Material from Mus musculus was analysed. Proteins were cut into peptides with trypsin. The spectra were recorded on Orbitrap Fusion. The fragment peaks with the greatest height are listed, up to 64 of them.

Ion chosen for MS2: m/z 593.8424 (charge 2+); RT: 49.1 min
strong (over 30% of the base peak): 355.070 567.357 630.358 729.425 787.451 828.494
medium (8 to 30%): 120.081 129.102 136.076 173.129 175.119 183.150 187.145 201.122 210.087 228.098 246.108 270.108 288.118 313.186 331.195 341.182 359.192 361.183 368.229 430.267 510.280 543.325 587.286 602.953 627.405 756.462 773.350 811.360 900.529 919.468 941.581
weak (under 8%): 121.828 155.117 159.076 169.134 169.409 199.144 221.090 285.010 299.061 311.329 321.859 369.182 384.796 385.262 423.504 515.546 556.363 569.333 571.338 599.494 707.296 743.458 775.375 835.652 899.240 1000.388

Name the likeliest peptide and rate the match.
ASSIVVSGTPIR - 0.99

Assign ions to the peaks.
159.08 b2, 175.12 y1, 228.10 b3-H2O, 246.11 b3, 331.20 a4, 341.18 b4-H2O, 359.19 b4, 368.23 y3-NH3, 543.33 y5, 630.36 y6, 729.43 y7, 828.49 y8, 941.58 y9

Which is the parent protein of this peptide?
Fumarylacetoacetase (Fah, P35505), residues 163 to 174.